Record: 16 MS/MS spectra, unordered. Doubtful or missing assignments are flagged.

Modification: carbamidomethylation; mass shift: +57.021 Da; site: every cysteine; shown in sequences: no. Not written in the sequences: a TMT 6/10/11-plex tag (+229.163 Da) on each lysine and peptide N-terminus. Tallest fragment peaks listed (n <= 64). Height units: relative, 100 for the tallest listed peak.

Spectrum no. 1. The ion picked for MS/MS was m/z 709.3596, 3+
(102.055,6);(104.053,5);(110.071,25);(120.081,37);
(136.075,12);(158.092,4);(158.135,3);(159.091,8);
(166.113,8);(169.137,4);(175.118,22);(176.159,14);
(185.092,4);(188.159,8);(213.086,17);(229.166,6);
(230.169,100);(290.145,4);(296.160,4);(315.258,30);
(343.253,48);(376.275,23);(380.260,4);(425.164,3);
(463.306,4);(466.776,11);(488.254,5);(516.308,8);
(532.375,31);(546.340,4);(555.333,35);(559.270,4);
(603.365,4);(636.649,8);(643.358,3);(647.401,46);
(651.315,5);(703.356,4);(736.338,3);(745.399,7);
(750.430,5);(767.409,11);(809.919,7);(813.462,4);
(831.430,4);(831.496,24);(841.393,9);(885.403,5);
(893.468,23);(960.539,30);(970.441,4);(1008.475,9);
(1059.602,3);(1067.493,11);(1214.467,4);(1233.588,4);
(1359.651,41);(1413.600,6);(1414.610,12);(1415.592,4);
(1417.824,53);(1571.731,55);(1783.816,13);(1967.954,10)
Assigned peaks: y1+ 376.275 | y2+ 532.375 | y3+ 647.401 | y5+ 893.468 | y9+ 1359.651 | y11+ 1571.731 | y13+ 1783.816 | b1+ 343.253 | b3+ 555.333 | b5+ 767.409 | b9+ 1233.588 | y4-NH3+ 745.399 | a1+ 315.258 | precursor-H2O+++ 703.356 | PD-CO internal 185.092 | PD internal 213.086 | PDPD internal 425.164 | Imm-M 104.053 | Imm-F 120.081 | tag ion 230.169
Likeliest peptide: LPDPDFGFDMDDRK [0.95]
Calculated mass: 2125.0556 Da | Precursor mass error: +0.7 ppm | Matched intensity: 58% | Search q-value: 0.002 | Protein match: Probable RNA polymerase II nuclear localization protein SLC7A6OS (NEMVEDRAFT_v1g241939, A7S089) | Residues: 296-309 | Measured neutral mass: 2125.057 Da | Residues whose order the peaks leave open: P2-D3, P4-D5, F6-D9, M10-D11

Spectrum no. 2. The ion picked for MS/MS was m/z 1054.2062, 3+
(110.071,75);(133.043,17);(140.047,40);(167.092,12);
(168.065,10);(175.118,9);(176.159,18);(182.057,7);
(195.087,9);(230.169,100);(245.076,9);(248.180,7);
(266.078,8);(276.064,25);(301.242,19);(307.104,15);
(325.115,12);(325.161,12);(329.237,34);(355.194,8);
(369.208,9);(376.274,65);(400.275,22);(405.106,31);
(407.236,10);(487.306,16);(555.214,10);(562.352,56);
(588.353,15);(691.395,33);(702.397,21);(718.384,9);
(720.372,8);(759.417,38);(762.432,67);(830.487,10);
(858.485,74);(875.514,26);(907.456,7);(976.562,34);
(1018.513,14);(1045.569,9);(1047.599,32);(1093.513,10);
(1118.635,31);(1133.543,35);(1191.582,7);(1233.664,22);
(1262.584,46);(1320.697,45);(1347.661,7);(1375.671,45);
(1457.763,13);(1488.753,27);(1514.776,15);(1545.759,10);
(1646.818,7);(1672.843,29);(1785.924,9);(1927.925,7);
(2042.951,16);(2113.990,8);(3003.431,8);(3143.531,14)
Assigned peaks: none made
Likeliest peptide: no peptide assigned
Measured neutral mass: 3159.597 Da

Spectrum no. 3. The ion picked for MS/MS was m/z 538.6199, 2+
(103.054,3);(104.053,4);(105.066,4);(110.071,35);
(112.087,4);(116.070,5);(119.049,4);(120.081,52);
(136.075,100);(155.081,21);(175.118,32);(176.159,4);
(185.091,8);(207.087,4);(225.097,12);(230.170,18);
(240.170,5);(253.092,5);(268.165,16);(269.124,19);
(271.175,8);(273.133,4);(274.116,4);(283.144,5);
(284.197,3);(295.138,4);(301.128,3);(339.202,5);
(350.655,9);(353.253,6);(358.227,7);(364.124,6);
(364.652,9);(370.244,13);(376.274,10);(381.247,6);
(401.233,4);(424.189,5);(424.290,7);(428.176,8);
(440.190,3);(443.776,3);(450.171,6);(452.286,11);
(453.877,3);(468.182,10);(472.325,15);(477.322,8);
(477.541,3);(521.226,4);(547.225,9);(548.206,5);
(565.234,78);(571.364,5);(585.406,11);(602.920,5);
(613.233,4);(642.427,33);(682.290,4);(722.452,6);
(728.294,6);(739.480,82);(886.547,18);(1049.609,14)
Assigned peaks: none made
Likeliest peptide: unidentified
Measured neutral mass: 1075.225 Da

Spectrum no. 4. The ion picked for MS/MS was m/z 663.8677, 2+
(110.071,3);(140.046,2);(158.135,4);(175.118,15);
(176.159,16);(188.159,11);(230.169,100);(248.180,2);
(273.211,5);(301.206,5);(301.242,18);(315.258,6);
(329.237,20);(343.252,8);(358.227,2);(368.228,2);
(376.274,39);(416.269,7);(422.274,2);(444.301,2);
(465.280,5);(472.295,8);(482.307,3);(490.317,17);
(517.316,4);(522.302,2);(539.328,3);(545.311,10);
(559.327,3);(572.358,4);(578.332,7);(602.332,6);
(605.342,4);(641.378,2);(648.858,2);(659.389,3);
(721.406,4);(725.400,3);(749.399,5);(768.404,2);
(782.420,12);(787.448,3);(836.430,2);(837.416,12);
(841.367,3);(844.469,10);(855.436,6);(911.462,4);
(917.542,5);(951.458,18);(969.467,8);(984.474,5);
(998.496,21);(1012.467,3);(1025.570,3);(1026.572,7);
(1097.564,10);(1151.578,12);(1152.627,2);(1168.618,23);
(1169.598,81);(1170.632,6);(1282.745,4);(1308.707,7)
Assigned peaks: y1+ 376.274 | y3+ 578.332 | y4+ 725.400 | y5+ 782.420 | y6+ 911.462 | y7+ 998.496 | b1+ 329.237 | b2+ 416.269 | b3+ 545.311 | b4+ 602.332 | b5+ 749.399 | b6+ 836.430 | b7+ 951.458 | a1+ 301.242 | a3+ 517.316 | a5+ 721.406 | tag ion 230.169
Likeliest peptide: VSEGFSDK [0.90]
Calculated mass: 1325.7233 Da | Precursor mass error: -1.8 ppm | Matched intensity: 44% | Measured neutral mass: 1325.721 Da | Residues whose order the peaks leave open: none

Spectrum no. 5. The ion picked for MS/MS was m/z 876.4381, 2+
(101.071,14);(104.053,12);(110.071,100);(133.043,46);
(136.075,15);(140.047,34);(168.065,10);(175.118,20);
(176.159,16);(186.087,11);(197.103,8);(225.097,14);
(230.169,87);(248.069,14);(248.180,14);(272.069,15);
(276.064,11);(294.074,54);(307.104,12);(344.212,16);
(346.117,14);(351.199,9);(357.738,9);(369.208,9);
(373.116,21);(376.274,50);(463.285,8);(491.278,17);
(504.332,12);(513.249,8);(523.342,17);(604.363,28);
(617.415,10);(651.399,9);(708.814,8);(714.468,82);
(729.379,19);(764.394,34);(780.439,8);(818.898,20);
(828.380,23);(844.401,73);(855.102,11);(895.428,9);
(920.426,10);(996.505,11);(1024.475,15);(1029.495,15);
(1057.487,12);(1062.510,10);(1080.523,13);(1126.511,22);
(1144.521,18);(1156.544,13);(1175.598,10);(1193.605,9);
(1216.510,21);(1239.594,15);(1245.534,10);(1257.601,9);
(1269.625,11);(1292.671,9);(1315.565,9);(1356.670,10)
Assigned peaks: none made
Likeliest peptide: no confident match
Measured neutral mass: 1750.862 Da

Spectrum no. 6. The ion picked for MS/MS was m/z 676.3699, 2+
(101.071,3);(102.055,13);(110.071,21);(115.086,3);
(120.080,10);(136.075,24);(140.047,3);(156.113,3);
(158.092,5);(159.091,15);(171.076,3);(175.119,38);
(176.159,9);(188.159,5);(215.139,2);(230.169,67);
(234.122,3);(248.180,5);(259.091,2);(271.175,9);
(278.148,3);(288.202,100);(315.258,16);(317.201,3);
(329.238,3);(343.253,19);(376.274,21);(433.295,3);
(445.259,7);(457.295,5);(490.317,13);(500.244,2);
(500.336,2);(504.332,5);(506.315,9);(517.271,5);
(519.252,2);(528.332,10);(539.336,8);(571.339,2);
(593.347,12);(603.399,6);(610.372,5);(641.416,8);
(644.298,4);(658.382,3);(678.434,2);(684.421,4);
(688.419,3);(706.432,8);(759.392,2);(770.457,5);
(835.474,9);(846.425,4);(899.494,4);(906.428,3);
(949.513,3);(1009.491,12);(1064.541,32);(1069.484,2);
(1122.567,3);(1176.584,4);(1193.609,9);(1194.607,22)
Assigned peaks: y1+ 175.119 | y2+ 288.202 | y4+ 517.271 | y6+ 759.392 | y7+ 846.425 | y8+ 1009.491 | b1+ 343.253 | b2+ 506.315 | b3+ 593.347 | b4+ 706.432 | b5+ 835.474 | b6+ 949.513 | b7+ 1064.541 | y1-NH3+ 158.092 | y2-NH3+ 271.175 | y4-NH3+ 500.244 | b4-H2O+ 688.419 | a1+ 315.258 | a4+ 678.434 | Imm-E 102.055 | Imm-Y 136.075 | tag ion 230.169
Likeliest peptide: IYSIENDIR [0.90]
Calculated mass: 1350.7346 Da | Precursor mass error: -6.9 ppm | Matched intensity: 60% | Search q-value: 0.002 | Protein match: Coiled-coil domain-containing protein 77 (NEMVEDRAFT_v1g214804, A7SN36) | Residues: 442-450 | Measured neutral mass: 1350.725 Da | Residues whose order the peaks leave open: none

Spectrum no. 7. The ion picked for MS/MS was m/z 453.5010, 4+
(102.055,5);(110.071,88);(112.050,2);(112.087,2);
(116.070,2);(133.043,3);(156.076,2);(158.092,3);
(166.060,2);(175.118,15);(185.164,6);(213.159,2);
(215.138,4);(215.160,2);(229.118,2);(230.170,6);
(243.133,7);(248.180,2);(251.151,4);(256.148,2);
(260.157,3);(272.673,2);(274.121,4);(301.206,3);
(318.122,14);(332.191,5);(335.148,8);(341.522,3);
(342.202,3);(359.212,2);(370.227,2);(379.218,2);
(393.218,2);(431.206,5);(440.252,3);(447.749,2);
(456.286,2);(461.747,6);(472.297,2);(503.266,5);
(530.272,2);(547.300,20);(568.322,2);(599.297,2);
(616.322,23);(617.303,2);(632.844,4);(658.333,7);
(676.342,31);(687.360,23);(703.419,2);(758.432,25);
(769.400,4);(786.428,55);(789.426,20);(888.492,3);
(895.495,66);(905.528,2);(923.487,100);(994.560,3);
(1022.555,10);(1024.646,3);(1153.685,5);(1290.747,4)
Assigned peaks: y1+ 175.118 | y2+ 335.148 | y4+ 547.300 | y5+ 676.342 | y6+ 789.426 | y7+ 888.492 | b2++ 251.151 | b3+ 616.322 | b4+ 687.360 | b5+ 786.428 | b6+ 923.487 | b7+ 1022.555 | b7+++ 341.522 | b8++ 568.322 | b8+++ 379.218 | b9++ 632.844 | y1-NH3+ 158.092 | y2-NH3+ 318.122 | y3-NH3+ 431.206 | y4-NH3+ 530.272 | y5-H2O+ 658.333 | b3-NH3+ 599.297 | b5-NH3+ 769.400 | b7-NH3++ 503.266 | a5+ 758.432 | a6+ 895.495 | a7+ 994.560 | VL-CO internal 185.164 | VL internal 213.159 | LE-CO internal 215.138 | EV internal 229.118 | LE internal 243.133 | LC internal 274.121 | VLE internal 342.202 | Imm-E 102.055 | Imm-H 110.071 | Imm-R-NH3 112.087 | Imm-C(cam) 133.043 | tag ion 230.170
Likeliest peptide: RDDAVHVLEVLCR [0.99]
Calculated mass: 1809.9722 Da | Precursor mass error: +1.5 ppm | Matched intensity: 90% | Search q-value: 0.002 | Protein match: Intraflagellar transport protein 122 homolog (NEMVEDRAFT_v1g244089, A7SB90) | Residues: 836-848 | Measured neutral mass: 1809.975 Da | Residues whose order the peaks leave open: R1-D2, V10-L11

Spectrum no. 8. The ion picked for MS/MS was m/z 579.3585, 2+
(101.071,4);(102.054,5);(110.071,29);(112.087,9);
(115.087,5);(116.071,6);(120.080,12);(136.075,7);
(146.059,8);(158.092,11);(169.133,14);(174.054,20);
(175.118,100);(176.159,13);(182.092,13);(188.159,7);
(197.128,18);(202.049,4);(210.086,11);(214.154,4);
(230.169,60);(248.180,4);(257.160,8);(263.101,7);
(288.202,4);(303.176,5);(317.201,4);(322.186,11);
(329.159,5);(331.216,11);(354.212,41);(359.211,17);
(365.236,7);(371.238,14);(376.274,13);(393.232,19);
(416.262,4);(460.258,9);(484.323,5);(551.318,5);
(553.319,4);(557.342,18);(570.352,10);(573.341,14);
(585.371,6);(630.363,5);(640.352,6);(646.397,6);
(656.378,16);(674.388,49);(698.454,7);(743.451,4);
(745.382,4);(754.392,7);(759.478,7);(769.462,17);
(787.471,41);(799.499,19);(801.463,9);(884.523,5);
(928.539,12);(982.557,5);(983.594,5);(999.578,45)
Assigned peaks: none made
Likeliest peptide: no reliable match
Measured neutral mass: 1156.702 Da

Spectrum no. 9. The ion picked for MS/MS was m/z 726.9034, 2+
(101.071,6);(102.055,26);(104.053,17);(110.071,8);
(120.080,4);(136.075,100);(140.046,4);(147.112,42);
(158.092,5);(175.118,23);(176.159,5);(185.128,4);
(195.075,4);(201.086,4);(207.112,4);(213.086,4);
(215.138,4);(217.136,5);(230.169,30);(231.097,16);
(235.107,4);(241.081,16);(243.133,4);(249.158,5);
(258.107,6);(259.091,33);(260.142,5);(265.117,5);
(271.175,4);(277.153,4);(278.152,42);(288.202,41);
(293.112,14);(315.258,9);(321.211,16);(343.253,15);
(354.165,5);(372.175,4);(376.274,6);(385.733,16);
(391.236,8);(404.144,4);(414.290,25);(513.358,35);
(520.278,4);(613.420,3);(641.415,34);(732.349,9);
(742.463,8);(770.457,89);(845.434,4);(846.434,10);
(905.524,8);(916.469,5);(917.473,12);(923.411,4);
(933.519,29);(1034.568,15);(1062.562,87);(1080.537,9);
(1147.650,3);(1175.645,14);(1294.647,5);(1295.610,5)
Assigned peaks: none made
Likeliest peptide: unassigned
Measured neutral mass: 1451.792 Da

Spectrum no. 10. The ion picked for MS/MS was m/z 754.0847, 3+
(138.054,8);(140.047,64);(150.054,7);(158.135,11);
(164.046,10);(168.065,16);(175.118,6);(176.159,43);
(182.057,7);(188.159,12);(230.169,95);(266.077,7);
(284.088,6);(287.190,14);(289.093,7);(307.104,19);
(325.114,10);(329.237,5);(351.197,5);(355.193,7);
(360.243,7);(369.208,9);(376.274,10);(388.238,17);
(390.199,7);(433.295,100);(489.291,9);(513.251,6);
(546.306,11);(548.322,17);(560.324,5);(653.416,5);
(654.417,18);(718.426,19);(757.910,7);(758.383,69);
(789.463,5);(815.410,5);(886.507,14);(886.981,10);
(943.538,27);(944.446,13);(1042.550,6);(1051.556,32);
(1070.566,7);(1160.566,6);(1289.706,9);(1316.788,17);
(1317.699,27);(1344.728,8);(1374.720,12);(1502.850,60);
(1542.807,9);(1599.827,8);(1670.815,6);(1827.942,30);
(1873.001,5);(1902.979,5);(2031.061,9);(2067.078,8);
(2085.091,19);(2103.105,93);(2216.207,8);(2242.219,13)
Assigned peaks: none made
Likeliest peptide: no reliable match
Measured neutral mass: 2259.232 Da

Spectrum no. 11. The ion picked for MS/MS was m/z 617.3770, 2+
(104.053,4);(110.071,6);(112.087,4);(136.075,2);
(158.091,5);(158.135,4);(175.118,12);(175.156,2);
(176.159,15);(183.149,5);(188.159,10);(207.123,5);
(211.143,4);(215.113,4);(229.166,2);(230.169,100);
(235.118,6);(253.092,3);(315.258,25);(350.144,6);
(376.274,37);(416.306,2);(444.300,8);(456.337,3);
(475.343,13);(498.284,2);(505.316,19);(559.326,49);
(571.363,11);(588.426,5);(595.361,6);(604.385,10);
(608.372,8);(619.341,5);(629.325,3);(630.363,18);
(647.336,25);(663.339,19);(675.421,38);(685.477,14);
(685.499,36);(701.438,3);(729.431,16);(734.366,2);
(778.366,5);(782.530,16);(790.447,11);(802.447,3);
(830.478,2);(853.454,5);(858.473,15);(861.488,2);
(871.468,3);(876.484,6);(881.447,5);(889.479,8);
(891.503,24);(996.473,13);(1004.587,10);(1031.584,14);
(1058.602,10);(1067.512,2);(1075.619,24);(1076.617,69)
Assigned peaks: y1+ 376.274 | y2+ 505.316 | y3+ 604.385 | y4+ 675.421 | y5+ 790.447 | y6+ 891.503 | b2+ 444.300 | b3+ 559.326 | b4+ 630.363 | b5+ 729.431 | b6+ 858.473 | a1+ 315.258 | a2+ 416.306 | a5+ 701.438 | a6+ 830.478 | precursor-H2O++ 608.372 | tag ion 230.169
Likeliest peptide: LTDAVEK [0.95]
Calculated mass: 1232.7382 Da | Precursor mass error: +1.0 ppm | Matched intensity: 47% | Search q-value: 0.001 | Protein match: Protein kinase C and casein kinase substrate in neurons protein 1 (NEMVEDRAFT_v1g229120, A7S0K6) | Residues: 192-198 | Measured neutral mass: 1232.739 Da | Residues whose order the peaks leave open: none

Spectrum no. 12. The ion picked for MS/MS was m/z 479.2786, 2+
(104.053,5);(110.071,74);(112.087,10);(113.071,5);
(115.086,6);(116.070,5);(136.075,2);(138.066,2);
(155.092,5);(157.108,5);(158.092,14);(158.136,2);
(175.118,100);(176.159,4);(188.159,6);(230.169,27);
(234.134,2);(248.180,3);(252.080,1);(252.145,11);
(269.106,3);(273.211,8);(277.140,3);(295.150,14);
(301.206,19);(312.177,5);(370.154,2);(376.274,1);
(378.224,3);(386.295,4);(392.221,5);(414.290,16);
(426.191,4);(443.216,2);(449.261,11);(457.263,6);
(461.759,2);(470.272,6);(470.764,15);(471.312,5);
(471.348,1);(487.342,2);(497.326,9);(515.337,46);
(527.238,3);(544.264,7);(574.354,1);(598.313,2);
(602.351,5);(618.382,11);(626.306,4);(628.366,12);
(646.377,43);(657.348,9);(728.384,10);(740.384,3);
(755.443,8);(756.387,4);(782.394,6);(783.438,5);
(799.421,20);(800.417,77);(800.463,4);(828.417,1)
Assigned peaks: none made
Likeliest peptide: none found
Measured neutral mass: 956.543 Da

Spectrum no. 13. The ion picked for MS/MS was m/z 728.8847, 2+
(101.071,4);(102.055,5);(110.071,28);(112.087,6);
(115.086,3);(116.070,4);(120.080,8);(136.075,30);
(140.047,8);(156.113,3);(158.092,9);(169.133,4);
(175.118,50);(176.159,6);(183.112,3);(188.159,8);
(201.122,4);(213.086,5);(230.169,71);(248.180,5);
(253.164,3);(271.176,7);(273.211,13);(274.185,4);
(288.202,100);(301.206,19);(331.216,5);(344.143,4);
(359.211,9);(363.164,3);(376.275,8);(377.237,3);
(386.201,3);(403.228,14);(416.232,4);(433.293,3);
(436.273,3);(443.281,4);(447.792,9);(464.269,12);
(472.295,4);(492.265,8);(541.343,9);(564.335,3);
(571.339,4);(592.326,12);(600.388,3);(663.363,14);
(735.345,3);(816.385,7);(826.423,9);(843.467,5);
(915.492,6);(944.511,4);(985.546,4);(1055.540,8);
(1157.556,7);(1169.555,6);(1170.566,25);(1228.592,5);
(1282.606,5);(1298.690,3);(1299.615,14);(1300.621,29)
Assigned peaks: y1+ 175.118 | y2+ 288.202 | y3+ 403.228 | b1+ 301.206 | b2+ 464.269 | b3+ 592.326 | b4+ 663.363 | b5+ 826.423 | b8+ 1169.555 | y1-NH3+ 158.092 | y2-NH3+ 271.176 | y3-NH3+ 386.201 | a1+ 273.211 | a2+ 436.273 | a3+ 564.335 | LDD internal 344.143 | YQA internal 363.164 | Imm-Q 101.071 | Imm-R-NH3 112.087 | Imm-Y 136.075 | tag ion 230.169
Likeliest peptide: AYQAYLDDLR [0.95]
Calculated mass: 1455.7561 Da | Precursor mass error: -0.8 ppm | Matched intensity: 57% | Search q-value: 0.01 | Measured neutral mass: 1455.755 Da | Residues whose order the peaks leave open: L6-D7

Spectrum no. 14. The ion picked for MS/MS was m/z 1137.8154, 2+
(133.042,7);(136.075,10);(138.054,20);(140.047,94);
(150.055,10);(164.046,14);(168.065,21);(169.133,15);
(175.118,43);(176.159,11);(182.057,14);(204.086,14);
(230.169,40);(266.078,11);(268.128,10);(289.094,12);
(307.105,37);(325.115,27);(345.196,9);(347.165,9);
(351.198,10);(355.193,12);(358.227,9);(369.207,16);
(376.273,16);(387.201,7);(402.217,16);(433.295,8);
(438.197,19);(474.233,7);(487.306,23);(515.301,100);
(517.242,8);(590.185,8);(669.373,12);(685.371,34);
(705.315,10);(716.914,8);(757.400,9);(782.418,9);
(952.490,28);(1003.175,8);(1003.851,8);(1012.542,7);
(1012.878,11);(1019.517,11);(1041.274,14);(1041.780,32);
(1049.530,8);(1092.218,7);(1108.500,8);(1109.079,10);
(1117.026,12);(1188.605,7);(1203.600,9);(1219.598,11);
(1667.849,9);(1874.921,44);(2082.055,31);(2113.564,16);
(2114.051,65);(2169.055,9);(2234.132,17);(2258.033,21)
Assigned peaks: none made
Likeliest peptide: none found
Measured neutral mass: 2273.616 Da

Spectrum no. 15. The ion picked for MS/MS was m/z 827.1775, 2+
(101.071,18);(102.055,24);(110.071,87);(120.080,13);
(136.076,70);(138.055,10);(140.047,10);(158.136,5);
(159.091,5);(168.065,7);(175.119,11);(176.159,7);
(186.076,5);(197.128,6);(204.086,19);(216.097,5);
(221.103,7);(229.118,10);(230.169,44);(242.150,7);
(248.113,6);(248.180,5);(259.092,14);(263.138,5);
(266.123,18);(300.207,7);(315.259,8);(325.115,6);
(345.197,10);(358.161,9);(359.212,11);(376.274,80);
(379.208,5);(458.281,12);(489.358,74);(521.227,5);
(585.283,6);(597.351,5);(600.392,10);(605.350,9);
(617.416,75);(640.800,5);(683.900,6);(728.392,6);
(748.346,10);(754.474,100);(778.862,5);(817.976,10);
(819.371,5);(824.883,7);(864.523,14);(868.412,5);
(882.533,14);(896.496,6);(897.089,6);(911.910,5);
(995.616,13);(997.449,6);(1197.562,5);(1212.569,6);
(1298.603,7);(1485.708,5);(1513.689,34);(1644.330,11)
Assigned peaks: none made
Likeliest peptide: no reliable match
Measured neutral mass: 1652.340 Da

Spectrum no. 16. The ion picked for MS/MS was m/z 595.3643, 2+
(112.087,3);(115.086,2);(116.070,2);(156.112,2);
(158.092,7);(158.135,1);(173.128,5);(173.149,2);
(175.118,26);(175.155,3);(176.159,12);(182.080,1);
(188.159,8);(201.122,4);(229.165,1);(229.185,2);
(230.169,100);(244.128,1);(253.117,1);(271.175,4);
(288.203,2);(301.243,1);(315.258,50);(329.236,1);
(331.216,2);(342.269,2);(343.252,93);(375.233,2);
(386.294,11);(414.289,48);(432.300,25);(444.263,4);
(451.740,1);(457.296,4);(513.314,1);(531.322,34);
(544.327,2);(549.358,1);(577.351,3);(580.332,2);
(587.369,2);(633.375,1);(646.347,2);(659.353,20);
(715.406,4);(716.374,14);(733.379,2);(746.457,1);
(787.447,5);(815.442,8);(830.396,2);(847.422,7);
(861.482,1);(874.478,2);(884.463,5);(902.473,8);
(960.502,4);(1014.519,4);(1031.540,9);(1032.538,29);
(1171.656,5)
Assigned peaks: y4+ 633.375 | y5+ 746.457 | y6+ 861.482 | b1+ 329.236 | b2+ 444.263 | y3-H2O+ 544.327 | a1+ 301.243 | tag ion 230.169
Likeliest peptide: VDIAEGK [0.40]; or IQSTRSLR [0.05]
More than one peptide fits the precursor and some of the fragments.
Measured neutral mass: 1188.714 Da

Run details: Derived from Nematostella vectensis. Protein cleavage by trypsin. Run on Q Exactive.